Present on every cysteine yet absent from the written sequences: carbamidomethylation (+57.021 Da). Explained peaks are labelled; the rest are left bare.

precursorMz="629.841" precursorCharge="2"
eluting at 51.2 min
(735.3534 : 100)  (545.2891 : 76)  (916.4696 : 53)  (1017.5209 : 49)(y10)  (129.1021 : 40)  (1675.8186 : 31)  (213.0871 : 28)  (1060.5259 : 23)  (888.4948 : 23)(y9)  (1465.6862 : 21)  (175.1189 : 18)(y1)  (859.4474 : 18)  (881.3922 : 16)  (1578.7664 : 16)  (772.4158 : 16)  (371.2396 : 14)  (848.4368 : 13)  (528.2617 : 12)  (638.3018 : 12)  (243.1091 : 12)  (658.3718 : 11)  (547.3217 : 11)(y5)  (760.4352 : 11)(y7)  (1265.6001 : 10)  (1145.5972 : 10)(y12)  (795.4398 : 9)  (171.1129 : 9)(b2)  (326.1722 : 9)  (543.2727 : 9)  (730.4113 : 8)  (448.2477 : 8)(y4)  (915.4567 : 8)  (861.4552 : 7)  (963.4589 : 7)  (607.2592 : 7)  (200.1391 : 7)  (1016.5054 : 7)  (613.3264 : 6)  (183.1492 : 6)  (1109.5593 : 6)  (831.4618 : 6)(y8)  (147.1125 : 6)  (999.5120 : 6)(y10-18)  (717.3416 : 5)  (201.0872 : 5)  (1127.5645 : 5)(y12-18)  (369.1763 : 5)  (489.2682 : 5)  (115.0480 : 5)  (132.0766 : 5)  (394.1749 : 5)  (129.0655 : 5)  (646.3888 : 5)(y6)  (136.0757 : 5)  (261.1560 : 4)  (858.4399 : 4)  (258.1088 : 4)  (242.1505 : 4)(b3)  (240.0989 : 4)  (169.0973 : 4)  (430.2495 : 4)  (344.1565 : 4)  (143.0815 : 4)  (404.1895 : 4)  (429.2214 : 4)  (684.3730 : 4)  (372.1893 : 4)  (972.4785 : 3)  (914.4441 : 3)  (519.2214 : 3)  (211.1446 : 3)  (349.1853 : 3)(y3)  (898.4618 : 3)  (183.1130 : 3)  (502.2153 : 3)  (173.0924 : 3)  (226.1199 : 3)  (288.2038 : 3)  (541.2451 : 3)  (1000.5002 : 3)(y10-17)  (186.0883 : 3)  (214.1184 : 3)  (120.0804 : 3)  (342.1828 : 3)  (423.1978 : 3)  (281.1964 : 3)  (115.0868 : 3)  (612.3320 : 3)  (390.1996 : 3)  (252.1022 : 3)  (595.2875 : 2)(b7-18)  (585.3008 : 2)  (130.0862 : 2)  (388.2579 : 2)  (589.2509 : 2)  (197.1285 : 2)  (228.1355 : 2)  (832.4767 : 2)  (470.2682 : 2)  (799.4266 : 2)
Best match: LGAEGANVVVSSR (confidence 99%)
Molecular formula: C52H91N17O19
Share of listed intensity explained: 18%
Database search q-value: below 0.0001
Residues whose order the peaks leave open: none

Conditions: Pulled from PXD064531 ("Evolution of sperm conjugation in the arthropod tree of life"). Recorded for this sample: organism: Cuerna striata; material: spermatostyles (pooled from several males); extract: SDS-PAGE gel slice, in-gel tryptic digest; fraction: gel slice 3. Proteins were cut into peptides with trypsin. Instrument = Orbitrap Fusion Lumos.